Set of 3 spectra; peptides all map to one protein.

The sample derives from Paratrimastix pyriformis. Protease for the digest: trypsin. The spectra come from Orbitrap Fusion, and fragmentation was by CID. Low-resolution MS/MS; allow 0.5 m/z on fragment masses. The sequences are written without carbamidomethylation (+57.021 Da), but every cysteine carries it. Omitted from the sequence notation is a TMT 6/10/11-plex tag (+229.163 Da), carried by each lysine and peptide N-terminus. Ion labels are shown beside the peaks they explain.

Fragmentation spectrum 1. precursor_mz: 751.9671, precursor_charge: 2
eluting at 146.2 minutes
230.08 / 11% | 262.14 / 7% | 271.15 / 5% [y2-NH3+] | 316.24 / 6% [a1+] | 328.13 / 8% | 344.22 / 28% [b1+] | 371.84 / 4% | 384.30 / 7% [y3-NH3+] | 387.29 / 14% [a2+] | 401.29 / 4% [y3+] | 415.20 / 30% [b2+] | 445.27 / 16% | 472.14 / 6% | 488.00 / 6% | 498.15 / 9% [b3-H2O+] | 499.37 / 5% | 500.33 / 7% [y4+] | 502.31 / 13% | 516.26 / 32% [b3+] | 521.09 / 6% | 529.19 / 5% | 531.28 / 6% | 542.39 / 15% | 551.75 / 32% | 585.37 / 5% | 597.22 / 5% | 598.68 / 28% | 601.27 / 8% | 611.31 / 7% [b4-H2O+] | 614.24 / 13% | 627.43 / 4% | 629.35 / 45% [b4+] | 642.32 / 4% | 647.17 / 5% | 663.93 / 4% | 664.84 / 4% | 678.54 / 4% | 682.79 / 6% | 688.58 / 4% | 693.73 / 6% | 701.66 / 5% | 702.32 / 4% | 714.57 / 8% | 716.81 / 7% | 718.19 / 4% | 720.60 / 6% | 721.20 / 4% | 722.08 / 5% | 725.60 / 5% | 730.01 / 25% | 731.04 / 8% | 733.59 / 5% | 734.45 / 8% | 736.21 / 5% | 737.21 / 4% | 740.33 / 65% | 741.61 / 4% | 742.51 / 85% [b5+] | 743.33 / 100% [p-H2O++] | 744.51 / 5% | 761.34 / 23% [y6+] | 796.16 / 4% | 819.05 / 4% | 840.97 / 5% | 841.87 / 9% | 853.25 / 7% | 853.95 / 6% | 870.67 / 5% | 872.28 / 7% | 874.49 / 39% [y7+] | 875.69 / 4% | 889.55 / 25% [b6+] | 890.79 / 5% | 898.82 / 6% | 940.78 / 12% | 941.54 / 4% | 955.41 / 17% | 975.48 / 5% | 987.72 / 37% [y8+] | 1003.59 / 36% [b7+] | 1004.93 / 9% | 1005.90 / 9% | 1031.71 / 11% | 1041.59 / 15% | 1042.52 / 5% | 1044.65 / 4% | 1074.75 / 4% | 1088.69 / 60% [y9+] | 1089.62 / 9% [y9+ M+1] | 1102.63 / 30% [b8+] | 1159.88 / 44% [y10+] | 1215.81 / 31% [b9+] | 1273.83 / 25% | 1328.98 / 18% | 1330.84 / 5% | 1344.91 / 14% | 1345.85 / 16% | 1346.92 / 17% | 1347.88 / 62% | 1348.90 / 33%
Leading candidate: NATLLFNVLLR [confident, 99%]

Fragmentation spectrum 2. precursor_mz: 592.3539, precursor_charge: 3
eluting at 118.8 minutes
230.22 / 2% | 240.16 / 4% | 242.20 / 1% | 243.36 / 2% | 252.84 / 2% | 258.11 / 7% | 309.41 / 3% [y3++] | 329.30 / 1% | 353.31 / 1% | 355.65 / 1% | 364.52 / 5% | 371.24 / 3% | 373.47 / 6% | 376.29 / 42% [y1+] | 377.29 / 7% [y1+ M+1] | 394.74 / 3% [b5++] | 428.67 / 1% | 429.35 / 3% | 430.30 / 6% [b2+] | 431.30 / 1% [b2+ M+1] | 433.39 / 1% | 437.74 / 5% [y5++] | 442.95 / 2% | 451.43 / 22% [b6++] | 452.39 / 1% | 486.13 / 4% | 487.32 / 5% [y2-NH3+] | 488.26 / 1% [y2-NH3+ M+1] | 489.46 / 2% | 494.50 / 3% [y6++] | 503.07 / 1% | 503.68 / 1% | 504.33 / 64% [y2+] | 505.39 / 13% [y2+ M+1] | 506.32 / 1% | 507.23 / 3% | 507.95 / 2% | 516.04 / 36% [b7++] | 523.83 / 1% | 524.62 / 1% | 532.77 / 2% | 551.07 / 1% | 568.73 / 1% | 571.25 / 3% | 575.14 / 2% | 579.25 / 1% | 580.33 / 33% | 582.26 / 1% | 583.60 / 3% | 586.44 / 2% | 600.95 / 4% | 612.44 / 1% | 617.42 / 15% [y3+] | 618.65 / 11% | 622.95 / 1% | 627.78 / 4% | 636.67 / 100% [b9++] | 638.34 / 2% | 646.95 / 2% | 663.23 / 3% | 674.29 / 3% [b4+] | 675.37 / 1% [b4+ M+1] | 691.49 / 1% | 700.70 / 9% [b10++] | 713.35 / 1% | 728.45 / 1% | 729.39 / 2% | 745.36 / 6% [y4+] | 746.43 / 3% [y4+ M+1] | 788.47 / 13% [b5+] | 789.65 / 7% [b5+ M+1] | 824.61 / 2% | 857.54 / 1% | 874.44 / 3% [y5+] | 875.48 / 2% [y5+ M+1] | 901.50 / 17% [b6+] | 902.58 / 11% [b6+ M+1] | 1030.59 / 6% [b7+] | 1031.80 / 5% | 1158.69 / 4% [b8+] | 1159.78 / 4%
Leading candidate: VTPFNIEQLQK [confident, 99%]

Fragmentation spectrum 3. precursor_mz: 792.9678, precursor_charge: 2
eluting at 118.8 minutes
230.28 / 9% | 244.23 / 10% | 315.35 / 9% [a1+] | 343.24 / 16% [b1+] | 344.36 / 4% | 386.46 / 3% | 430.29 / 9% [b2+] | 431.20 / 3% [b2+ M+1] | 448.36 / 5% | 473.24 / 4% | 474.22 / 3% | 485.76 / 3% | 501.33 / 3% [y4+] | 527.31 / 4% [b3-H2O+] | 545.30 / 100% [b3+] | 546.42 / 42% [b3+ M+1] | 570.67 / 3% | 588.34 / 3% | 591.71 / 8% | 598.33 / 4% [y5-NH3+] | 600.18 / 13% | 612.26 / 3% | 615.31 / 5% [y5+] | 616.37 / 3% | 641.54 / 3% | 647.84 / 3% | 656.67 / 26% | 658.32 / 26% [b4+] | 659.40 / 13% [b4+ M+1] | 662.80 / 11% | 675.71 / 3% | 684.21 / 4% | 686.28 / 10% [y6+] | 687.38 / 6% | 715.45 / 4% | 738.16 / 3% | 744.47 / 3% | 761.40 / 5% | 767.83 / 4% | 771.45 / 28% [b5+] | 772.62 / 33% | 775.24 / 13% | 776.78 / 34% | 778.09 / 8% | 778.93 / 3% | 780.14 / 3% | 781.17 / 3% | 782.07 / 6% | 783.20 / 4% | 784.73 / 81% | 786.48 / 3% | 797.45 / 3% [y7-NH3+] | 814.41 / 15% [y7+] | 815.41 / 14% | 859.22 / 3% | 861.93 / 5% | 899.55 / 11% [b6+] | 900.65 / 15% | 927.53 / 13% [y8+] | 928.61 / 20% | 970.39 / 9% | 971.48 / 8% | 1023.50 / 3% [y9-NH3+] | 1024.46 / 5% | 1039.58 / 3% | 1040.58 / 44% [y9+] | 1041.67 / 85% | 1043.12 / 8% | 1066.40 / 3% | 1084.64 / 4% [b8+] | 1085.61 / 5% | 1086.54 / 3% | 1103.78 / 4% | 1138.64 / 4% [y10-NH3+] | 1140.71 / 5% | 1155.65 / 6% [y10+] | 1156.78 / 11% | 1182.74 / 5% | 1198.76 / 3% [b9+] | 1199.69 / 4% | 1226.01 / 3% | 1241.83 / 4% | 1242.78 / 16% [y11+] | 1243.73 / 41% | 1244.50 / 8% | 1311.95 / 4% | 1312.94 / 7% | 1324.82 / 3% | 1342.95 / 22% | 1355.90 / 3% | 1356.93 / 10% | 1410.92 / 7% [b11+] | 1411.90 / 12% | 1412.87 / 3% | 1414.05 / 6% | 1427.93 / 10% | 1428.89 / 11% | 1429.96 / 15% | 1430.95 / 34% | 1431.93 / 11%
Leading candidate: LSDIIQANNLVR [confident, 99%]

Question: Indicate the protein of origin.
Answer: DNA-directed RNA polymerase subunit (PAPYR_1390, A0ABQ8USU9).